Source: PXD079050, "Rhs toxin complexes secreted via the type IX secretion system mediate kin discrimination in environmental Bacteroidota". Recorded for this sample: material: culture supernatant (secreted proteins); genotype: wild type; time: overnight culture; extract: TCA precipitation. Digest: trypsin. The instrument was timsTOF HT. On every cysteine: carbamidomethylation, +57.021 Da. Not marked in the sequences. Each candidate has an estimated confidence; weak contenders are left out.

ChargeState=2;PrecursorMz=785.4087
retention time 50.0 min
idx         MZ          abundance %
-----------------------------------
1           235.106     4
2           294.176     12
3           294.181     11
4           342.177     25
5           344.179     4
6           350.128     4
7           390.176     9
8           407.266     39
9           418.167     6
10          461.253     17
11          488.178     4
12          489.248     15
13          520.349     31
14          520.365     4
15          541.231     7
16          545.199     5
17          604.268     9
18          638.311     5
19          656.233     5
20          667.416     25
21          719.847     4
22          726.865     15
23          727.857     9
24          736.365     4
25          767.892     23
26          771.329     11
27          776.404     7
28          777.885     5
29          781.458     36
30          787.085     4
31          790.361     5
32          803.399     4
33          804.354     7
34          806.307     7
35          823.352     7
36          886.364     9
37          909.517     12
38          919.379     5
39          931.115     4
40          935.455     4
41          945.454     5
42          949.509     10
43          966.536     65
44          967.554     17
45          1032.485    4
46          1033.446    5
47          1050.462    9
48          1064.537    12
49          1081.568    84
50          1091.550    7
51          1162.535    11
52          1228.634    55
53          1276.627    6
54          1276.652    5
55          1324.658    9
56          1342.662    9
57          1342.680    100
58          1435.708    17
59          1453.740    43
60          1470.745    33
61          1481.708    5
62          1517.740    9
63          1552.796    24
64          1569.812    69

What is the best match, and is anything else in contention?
{"VQNFDGQNFLLFK": "99%"}

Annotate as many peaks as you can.
1342.680 is y11, 1081.568 is y9, 1569.812 is prec, 966.536 is y8, 1228.634 is y10, 407.266 is y3, 781.458 is y6, 1470.745 is y12, 520.349 is y4, 342.177 is b3, 667.416 is y5, 461.253 is a4, 726.865 is y12-18^2, 489.248 is b4, 909.517 is y7, 1064.537 is y9-17, 294.181 is y2, 949.509 is y8-17, 604.268 is b5, 886.364 is b8-17, 1050.462 is b9, 390.176 is int. QNF, 1324.658 is y11-18, 776.404 is prec-18^2, 1276.627 is b11, 1033.446 is b9-17

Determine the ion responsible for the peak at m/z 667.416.
The ion observed at m/z 667.416 is y5. It represents the last 5 residues (FLLFK), charge 1+.

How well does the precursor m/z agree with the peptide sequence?
m/z (calc) = 785.4066; error = +2.6 ppm.

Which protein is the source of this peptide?
RHS repeat protein (D1631_09000, A0A3M7TIL5), residues 280 to 292; number of other genes with the same peptide: 1.